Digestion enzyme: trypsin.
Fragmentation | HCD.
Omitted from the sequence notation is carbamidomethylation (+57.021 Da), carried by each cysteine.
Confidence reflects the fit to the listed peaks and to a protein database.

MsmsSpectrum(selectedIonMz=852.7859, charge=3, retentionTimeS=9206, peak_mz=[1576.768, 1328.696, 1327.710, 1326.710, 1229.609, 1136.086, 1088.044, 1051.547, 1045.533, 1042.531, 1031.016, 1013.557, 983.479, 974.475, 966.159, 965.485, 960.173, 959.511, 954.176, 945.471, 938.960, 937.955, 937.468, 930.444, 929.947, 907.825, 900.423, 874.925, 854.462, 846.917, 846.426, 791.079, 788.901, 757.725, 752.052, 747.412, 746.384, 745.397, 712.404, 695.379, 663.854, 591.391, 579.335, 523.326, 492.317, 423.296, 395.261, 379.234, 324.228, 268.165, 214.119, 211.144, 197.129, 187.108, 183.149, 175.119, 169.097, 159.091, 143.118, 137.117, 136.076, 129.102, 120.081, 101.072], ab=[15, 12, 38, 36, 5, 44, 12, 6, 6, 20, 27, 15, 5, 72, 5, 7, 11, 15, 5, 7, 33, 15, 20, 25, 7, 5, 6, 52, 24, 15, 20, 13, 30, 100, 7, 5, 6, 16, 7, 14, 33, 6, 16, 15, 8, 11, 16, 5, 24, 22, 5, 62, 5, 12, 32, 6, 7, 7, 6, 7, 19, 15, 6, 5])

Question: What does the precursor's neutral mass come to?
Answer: 2555.336 Da, which is the difference m/z − 1.00728 multiplied by 3.

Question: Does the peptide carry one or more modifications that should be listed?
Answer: The answer is yes: deamidation on N10.

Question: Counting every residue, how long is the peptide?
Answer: It contains 23 residues.

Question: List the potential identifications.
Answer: VSVPLIAQGN[Deamidated]SYPSETTVKYVFR (almost certain)

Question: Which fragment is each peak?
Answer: 101.07 (imm. Q), 120.08 (imm. F), 136.08 (imm. Y), 169.10 (b2-H2O), 175.12 (y1), 183.15 (int(PL-CO)), 187.11 (b2), 197.13 (int(VP)), 211.14 (int(PL)), 268.17 (b3-H2O), 324.23 (int(PLI)), 423.30 (int(VPLI)), 523.33 (int(PLIAQ)), 591.39 (b6-H2O), 663.85 (y11^2+), 695.38 (y5-NH3), 712.40 (y5), 745.40 (y12^2+), 757.73 (y20^3+), 788.90 (y13^2+), 846.43 (y14^2+), 874.93 (y15^2+), 929.95 (y16-H2O^2+), 930.44 (y16-NH3^2+), 938.96 (y16^2+), 965.49 (y17-H2O^2+), 974.48 (y17^2+), 1031.02 (y18^2+), 1136.09 (y20^2+), 1326.71 (y11), 1327.71 (b13)